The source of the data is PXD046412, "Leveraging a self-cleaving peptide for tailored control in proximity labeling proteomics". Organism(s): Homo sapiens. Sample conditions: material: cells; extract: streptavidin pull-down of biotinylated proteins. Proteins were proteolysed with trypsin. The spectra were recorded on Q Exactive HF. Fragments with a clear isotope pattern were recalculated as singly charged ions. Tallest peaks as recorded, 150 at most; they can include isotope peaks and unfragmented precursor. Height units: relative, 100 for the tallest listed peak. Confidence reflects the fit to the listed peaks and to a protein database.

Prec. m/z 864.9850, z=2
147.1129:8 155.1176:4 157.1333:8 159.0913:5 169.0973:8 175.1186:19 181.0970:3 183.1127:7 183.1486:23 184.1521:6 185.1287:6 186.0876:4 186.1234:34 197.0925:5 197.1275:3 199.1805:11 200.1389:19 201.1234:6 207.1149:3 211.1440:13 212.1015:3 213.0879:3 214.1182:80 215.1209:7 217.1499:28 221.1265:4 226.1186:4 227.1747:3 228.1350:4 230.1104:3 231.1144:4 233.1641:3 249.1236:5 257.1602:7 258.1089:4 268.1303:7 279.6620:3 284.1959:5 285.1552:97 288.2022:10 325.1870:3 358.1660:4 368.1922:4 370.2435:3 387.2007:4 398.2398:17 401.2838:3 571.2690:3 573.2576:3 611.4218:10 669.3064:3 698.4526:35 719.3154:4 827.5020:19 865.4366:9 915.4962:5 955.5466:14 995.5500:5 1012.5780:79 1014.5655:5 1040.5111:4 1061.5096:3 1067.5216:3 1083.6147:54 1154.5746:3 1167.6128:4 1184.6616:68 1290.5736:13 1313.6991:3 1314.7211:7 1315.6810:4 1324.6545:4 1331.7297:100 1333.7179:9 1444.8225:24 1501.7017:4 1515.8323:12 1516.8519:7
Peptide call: NVAIFTAGQESPIILR 99%
Modifications: none
Molecular formula: C78H129N21O23
Share of listed intensity explained: 76%
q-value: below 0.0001
Source protein: E3 ubiquitin-protein ligase UBR5 (UBR5, O95071)
Position in protein: 798-813
Protein's organism: Homo sapiens
Neutral mass: 1727.955 Da
Marked peaks:
- 157.1333: internal AI-CO
- 175.1186: y1
- 183.1486: internal PI-CO
- 184.1521: internal PI-CO 13C
- 185.1287: internal AI
- 186.0876: internal GQ
- 186.1234: a2
- 197.0925: b2-NH3
- 199.1805: internal II-CO
- 211.1440: internal PI
- 214.1182: b2
- 215.1209: b2 13C
- 221.1265: internal FT-CO
- 227.1747: internal II
- 231.1144: internal FT-H2O
- 249.1236: internal FT
- 257.1602: a3
- 258.1089: internal QE
- 268.1303: b3-NH3
- 284.1959: internal VAI
- 285.1552: b3
- 288.2022: y2
- 370.2435: a4
- 398.2398: b4
- 401.2838: y3
- 611.4218: y5
- 698.4526: y6
- 827.5020: y7
- 955.5466: y8
- 995.5500: y9-NH3
- 1012.5780: y9
- 1083.6147: y10
- 1184.6616: y11
- 1331.7297: y12
- 1444.8225: y13